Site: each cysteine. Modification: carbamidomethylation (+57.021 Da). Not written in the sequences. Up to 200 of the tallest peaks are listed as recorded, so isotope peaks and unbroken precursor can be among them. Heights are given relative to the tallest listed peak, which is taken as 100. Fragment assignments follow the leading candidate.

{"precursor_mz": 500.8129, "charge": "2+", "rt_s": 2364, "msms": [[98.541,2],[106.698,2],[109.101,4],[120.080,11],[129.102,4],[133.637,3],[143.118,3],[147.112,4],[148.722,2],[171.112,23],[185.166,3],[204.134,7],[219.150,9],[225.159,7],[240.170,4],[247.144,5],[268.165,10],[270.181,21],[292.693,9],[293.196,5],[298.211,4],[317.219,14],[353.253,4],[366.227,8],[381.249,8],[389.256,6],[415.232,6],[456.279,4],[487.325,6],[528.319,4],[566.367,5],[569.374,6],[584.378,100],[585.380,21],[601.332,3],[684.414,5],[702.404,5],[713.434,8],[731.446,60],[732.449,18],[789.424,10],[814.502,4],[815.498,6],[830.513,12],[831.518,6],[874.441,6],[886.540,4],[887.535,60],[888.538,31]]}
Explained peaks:
147.11  y1
204.13  y2
317.22  y3
487.33  y5
584.38  y6
292.69  y6++
731.45  y7
366.23  y7++
830.51  y8
887.54  y9
171.11  b2
270.18  b3
684.41  b7
129.10  y1-H2O
143.12  a2
219.15  VF-CO internal
247.14  VF internal
268.17  PGI internal
381.25  PGIL internal
415.23  FPGI internal
120.08  immonium F
293.20  y6++ isotope
585.38  y6 isotope
732.45  y7 isotope
831.52  y8 isotope
888.54  y9 isotope
Matches:
* IGVFPGILGK (confidence 0.99)
Theoretical neutral mass: 999.6117 Da; Precursor error: -0.5 ppm; Explained intensity: 81%; Bonds covered: 8 of 9; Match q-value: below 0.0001; Organism: Ferrimicrobium acidiphilum; Order not fixed by the main ion series: G6-I7

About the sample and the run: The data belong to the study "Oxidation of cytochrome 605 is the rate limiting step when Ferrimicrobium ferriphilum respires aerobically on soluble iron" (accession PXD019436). The material is from Ferrimicrobium acidiphilum DSM 19497. Conditions of this sample: strain: DSM 19497; material: cells. Enzymatic digestion was performed using trypsin. Which instrument and fragmentation? Orbitrap Fusion and HCD.